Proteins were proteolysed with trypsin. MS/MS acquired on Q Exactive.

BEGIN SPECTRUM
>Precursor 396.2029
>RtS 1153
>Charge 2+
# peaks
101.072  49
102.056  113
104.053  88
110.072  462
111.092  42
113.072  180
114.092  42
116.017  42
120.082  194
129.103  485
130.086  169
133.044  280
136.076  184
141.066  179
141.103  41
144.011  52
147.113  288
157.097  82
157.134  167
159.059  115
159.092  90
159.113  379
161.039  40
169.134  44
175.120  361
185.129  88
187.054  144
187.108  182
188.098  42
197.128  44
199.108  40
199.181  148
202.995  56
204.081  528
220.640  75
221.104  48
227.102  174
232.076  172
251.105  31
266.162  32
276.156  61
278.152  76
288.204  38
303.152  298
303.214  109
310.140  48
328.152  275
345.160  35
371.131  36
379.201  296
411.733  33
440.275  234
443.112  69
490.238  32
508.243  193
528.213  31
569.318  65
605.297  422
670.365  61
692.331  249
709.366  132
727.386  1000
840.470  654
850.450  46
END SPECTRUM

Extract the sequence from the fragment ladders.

For precursor m/z 396.2029 and charge 2+: neutral mass 790.391 Da.

y-ion series, C-terminus onward, starting at 19.018 (water plus a proton):
y1 147.113: +128.095 = K
y2 278.152: +131.039 = M
y3 379.201: +101.049 = T
y4 508.243: +129.042 = E
y5 605.297: +97.054 = P
y6 692.331: +87.034 = S
Step from the final y ion to the whole peptide (MH+): 99.07 = V

Matched to VSPETMK, 790.389 Da calc.

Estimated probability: 99%
Fragment ions: 147.113 (y1+); 278.152 (y2+); 379.201 (y3+); 508.243 (y4+); 605.297 (y5+); 303.152 (y5++); 692.331 (y6+); 187.108 (b2+); 129.103 (y1-H2O+); 130.086 (y1-NH3+); 490.238 (y4-H2O+); 159.113 (a2+); 310.140 (internal-PET-H2O); 328.152 (internal-PET); 102.056 (imm E); 104.053 (imm M)
Likely co-fragmented peptide: C(+57.02)AILGTEHKR/3 at m/z 395.55, with 175.120 (y1+); 232.076 (b2+); 303.214 (y2+); 345.160 (b3+); 440.275 (y3+); 569.318 (y4+); 670.365 (y5+); 727.386 (y6+); 840.470 (y7+)